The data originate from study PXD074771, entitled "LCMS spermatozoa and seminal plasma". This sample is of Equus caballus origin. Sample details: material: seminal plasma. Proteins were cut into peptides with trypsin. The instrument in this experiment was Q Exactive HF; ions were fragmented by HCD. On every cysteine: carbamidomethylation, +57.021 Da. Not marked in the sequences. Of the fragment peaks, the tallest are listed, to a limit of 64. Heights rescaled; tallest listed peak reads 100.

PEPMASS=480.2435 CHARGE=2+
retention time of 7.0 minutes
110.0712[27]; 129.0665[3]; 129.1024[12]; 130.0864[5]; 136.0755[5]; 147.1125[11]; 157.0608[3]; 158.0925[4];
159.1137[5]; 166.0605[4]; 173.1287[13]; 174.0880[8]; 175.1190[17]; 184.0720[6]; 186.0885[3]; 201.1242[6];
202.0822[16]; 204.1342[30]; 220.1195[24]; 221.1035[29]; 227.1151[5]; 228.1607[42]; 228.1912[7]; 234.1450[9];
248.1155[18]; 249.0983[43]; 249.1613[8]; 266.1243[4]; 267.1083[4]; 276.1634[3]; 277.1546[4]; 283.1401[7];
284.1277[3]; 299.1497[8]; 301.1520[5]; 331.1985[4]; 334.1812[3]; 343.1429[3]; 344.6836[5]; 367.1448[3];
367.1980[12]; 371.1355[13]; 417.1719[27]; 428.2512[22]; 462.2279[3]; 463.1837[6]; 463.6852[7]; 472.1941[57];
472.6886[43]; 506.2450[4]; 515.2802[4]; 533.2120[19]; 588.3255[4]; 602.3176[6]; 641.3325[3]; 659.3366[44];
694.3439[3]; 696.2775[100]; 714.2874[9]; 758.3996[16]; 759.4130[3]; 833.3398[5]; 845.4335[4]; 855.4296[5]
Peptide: NSVGSSPPSK, confident
Chemical formula: C39H66N12O16; Mass error: +0.5 ppm; Matched intensity: 22%; Backbone bonds with an ion: 9 of 9; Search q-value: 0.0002; Order taken from the database: none
What each peak is:
y1	147.1125
y2	234.1450
y3	331.1985
y4	428.2512
y5	515.2802
y6	602.3176
y7	659.3366
y8	758.3996
y9	845.4335
b2	202.0822
b3	301.1520
y1-H2O	129.1024
y1-NH3	130.0864
y7-H2O	641.3325
b2-H2O	184.0720
b3-H2O	283.1401
b3-NH3	284.1277
a2	174.0880